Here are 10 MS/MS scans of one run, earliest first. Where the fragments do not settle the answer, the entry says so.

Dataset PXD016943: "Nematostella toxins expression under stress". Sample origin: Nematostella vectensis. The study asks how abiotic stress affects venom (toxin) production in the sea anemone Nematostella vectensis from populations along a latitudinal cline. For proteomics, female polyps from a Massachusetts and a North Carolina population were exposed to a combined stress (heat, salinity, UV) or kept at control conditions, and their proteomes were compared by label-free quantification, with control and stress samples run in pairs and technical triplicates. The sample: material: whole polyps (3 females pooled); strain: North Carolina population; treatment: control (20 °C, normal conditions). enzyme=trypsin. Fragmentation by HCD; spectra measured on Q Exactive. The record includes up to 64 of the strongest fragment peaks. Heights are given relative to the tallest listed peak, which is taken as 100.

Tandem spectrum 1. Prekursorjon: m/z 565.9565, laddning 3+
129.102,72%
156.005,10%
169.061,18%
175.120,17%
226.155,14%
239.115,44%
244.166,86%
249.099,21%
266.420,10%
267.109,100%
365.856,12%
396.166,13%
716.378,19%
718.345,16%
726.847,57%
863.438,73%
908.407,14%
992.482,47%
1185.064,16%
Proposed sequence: unassigned

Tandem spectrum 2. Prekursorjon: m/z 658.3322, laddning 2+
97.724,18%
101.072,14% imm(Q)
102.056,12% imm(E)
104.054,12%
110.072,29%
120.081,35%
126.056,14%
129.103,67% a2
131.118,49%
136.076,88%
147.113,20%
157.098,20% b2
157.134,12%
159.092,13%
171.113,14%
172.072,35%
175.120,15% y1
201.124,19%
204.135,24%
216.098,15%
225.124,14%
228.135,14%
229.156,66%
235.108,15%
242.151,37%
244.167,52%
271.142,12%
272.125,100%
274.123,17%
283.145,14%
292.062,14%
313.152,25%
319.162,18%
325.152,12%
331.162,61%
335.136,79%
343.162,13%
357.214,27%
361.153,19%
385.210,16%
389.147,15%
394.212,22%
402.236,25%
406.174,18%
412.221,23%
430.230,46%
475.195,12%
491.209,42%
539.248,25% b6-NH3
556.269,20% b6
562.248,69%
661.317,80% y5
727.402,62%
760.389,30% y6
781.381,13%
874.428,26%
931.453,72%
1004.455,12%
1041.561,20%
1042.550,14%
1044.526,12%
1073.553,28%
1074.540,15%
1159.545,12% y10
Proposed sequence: GVSPSQVDELER (low)

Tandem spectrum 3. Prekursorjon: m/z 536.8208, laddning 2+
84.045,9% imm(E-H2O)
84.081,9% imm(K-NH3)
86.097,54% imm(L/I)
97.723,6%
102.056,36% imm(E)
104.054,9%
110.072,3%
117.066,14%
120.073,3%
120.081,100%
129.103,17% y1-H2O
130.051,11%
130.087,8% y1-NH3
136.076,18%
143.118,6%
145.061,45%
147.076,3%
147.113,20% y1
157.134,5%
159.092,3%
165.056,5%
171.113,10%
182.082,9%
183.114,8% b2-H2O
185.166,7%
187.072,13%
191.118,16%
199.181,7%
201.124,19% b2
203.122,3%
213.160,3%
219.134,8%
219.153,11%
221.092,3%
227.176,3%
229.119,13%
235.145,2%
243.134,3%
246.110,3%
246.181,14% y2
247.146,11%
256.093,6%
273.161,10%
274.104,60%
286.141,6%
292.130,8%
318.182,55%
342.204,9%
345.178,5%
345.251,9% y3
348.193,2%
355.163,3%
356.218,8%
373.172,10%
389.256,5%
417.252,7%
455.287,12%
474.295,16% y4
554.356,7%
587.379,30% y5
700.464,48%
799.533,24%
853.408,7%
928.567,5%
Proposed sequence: SLTSPLEVVK (high)
Calculated mass: 1071.6176 Da
Mass error: +8.8 ppm

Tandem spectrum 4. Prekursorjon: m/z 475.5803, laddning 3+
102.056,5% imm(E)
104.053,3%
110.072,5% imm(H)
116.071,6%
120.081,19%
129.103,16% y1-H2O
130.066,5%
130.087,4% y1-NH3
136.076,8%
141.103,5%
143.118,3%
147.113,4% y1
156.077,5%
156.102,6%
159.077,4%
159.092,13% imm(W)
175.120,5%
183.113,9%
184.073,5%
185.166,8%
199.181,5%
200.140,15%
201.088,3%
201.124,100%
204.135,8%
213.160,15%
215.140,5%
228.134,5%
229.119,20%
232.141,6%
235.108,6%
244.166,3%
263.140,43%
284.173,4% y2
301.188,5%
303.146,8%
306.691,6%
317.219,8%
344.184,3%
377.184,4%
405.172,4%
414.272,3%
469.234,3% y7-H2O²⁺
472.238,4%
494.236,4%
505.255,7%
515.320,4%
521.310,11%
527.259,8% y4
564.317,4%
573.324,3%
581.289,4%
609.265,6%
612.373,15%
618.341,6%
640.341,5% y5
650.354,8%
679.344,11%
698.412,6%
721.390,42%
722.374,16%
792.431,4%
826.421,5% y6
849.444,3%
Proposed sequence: QEVLEWLNEHK (moderate)

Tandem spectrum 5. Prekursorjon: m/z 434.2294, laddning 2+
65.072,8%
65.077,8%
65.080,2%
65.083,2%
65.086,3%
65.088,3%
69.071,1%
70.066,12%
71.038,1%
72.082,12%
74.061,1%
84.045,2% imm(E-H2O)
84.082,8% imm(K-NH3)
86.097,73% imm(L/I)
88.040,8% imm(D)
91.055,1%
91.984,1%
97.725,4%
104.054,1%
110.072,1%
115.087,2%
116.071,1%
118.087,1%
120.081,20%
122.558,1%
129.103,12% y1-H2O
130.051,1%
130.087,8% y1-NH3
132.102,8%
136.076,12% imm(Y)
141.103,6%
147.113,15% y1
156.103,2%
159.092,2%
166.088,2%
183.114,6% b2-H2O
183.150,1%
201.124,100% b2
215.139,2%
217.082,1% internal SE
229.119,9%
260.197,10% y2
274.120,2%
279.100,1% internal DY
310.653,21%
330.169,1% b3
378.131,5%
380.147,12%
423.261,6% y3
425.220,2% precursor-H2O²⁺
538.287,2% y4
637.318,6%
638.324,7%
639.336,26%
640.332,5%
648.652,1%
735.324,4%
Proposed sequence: LSEDYLK (low)

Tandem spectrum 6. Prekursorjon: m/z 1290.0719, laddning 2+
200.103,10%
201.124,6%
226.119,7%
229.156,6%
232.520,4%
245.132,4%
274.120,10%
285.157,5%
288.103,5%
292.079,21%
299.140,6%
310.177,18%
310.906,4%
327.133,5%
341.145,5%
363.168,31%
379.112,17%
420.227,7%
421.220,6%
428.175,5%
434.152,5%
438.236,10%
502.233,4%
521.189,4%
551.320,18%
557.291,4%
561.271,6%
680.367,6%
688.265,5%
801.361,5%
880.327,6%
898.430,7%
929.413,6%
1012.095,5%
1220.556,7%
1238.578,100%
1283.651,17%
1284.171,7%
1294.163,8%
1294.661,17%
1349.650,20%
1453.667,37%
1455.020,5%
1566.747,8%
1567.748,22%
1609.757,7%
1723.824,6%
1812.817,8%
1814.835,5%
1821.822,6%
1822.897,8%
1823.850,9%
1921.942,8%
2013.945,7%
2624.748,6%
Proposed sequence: unassigned

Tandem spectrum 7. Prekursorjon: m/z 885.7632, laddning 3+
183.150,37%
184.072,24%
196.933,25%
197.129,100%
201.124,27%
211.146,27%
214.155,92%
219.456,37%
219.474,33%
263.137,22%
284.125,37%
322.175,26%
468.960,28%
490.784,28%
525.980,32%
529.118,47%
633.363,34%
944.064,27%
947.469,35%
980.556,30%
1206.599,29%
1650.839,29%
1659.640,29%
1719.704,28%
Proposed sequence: no peptide assigned

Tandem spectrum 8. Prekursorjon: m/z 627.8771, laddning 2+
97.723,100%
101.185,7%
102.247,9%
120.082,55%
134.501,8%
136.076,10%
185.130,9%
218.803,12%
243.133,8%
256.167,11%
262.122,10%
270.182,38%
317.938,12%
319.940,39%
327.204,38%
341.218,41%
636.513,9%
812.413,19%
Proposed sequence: no peptide assigned

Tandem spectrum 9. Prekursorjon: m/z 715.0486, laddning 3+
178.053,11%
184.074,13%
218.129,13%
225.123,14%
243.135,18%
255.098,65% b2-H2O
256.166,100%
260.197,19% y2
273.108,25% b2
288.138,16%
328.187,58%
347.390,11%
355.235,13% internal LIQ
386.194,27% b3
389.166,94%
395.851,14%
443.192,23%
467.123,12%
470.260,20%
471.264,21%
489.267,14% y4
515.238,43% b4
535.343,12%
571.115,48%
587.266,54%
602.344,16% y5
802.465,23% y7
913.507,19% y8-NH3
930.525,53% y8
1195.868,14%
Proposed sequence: [Acetyl]-TELEATEGNLIQSIINDLK (high)
Calculated mass: 2142.1056 Da
Mass error: +8.6 ppm
Organism: Nematostella vectensis

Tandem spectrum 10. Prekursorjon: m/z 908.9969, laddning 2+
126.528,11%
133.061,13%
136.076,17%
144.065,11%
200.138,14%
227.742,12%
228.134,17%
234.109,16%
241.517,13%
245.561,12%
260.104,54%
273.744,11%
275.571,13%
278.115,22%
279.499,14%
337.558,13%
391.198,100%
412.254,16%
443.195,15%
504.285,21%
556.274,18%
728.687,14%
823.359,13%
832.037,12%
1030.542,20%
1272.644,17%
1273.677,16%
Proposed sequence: no peptide assigned